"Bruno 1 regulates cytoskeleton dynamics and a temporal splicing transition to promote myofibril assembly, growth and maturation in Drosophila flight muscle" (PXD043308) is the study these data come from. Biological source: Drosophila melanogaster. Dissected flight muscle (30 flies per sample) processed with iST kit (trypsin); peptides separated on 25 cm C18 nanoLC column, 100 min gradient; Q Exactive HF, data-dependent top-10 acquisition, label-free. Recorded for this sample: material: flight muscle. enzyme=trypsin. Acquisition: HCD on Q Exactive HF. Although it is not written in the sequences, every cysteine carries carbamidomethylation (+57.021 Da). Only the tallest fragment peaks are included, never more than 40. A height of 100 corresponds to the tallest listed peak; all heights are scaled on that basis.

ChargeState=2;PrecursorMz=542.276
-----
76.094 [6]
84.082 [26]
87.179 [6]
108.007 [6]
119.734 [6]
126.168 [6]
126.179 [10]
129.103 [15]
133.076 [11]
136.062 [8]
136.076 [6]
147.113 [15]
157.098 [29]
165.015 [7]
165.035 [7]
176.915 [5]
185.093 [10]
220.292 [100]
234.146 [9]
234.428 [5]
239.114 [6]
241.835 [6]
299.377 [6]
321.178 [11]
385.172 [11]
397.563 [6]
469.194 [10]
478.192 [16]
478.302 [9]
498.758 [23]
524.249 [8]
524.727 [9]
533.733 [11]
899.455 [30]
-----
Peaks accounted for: 147.113 (y1), 234.146 (y2), 321.178 (y3), 899.455 (y8), 498.758 (y9 2+), 185.093 (b2), 385.172 (b4), 129.103 (y1-H2O), 157.098 (a2), 84.082 (immonium K-NH3)
Match: SPAEQHLSSK
Reliability: 99%
Could also be: -
Mods: none; Molecular formula: C45H74N14O17; Share of listed intensity explained: 39%; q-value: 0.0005; Taxon: Drosophila melanogaster; Neutral mass: 1082.537 Da; Order not fixed by the main ion series: A3-E4, Q5-L7